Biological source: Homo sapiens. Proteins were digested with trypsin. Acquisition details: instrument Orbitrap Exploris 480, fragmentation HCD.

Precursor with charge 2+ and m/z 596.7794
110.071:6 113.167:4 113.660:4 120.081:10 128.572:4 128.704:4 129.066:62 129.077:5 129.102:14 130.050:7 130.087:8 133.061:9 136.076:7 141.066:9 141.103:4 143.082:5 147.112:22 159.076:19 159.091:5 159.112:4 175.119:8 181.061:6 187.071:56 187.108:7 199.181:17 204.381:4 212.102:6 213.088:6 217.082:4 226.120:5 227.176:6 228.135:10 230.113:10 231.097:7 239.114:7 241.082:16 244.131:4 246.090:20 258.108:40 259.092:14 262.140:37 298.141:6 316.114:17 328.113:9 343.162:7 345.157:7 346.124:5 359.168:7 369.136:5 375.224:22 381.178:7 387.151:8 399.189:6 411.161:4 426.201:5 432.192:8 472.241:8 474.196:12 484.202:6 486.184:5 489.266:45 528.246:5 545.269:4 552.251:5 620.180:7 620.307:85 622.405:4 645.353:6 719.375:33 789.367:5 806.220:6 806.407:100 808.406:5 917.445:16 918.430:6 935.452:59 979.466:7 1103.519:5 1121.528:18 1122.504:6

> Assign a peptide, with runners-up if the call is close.
AGEESVMNLDK
Probability correct: 99%
Other candidates: none

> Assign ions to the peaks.
m/z 147.11: y1 +K
m/z 262.14: y2 +D
m/z 375.22: y3 +L
m/z 489.27: y4 +N
m/z 620.31: y5 +M
m/z 719.38: y6 +V
m/z 806.41: y7 +S
m/z 935.45: y8 +E
m/z 129.07: b2 +AG
m/z 258.11: b3 +E
m/z 387.15: b4 +E
m/z 129.10: y1-H2O
m/z 130.09: y1-NH3
m/z 244.13: y2-H2O
m/z 472.24: y4-NH3
m/z 917.45: y8-H2O
m/z 918.43: y8-NH3
m/z 552.25: y10-H2O^2
m/z 369.14: b4-H2O
m/z 230.11: a3
m/z 159.08: internal GE-CO
m/z 159.11: internal SV-CO
m/z 187.07: internal GE
m/z 187.11: internal SV
m/z 217.08: internal ES
m/z 228.14: internal NL
m/z 231.10: internal EE-CO
m/z 241.08: internal EE-H2O
m/z 246.09: internal MN
m/z 259.09: internal EE
m/z 316.11: internal GEE
m/z 328.11: internal EES-H2O
m/z 343.16: internal NLD
m/z 345.16: internal VMN
m/z 346.12: internal EES
m/z 432.19: internal SVMN

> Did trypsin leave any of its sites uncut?
Missed cleavages: none.

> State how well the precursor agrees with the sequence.
m/z (calc) = 596.7794; error = +0.1 ppm.

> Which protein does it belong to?
Succinate dehydrogenase [ubiquinone] flavoprotein subunit, mitochondrial (SDHA, P31040), residues 488 to 498.

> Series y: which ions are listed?
y1, y2, y3, y4, y5, y6, y7 and y8.